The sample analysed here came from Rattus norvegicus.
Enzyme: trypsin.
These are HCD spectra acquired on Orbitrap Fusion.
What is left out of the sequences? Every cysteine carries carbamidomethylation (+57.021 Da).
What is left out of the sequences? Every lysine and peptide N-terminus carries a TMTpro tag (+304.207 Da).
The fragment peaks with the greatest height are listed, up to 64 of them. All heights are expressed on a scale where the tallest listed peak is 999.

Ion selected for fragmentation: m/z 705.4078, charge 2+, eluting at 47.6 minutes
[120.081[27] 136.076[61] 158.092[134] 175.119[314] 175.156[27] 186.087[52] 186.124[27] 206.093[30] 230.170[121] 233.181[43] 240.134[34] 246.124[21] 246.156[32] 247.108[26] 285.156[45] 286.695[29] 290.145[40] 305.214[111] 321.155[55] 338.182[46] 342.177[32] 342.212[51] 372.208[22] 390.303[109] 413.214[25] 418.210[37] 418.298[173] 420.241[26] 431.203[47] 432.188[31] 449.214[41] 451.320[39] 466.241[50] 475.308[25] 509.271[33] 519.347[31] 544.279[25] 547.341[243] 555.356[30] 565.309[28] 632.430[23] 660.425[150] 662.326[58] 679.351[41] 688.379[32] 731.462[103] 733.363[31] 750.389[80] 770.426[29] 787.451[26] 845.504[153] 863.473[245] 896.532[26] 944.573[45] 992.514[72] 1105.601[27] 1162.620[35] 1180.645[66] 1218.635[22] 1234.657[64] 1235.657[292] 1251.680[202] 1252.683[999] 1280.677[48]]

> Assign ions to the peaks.
ion	m/z
y1	175.119
y2	338.182
y3	466.241
y4	565.309
y5	679.351
y6	750.389
y7	863.473
y8	992.514
b1	418.298
b2	547.341
b3	660.425
b4	731.462
b5	845.504
b6	944.573
y1-NH3	158.092
y2-NH3	321.155
y3-NH3	449.214
y5-NH3	662.326
y6-NH3	733.363
a1	390.303
a2	519.347
a3	632.430
int(AN)	186.087
int(ANV)	285.156
int(NVQ)	342.177
int(ANVQ)	413.214
imm. Y	136.076
whole tag	305.214

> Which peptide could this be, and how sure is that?
LEIANVQYR
Confidence in the match: confident, 99%